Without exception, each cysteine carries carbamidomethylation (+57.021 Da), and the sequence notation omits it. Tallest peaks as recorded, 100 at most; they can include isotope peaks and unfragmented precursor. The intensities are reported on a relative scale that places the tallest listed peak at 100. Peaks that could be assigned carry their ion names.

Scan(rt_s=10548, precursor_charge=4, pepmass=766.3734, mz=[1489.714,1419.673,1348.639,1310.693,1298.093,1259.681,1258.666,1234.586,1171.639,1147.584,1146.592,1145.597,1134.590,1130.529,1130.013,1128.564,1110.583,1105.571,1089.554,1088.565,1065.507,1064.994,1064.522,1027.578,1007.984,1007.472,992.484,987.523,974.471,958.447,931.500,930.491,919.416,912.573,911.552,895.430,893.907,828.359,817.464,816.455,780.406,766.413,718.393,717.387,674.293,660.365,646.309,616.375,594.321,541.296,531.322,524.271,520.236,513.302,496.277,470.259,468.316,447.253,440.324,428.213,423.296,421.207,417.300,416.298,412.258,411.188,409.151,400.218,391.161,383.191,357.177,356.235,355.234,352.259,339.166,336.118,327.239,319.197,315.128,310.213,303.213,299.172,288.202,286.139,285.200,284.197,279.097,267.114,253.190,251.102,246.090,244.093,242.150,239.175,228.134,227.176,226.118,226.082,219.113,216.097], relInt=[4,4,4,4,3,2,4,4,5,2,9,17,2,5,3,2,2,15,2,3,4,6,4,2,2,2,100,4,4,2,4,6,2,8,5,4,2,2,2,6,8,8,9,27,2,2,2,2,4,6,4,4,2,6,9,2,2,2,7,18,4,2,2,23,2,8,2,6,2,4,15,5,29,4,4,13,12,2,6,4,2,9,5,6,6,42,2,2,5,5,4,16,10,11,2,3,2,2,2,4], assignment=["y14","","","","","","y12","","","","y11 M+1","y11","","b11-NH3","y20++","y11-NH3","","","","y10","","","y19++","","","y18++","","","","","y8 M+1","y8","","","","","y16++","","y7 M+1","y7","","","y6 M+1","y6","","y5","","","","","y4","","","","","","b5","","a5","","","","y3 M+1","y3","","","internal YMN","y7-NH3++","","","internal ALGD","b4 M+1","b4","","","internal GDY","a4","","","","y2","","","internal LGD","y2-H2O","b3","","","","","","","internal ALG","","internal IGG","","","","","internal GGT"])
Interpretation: GLLALGDYMNVQCHACIGGTNVGEDIRK isolated at M+1 - fair; alternatively GLLALGDYMN[Deamidated]VQCHACIGGTNVGEDIRK - speculative; alternatively GLLALGDYMNVQ[Deamidated]CHACIGGTNVGEDIRK - speculative
Source protein: Eukaryotic initiation factor 4A-III (EIF4A3, P38919)
Protein positions: 125-152
Species: Homo sapiens
Measured neutral mass: 3061.464 Da (M+1 peak)

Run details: Organism: Homo sapiens. The sample: material: cell line; strain: COV318. Proteins were subjected to digestion with trypsin. The spectra were recorded with HCD fragmentation.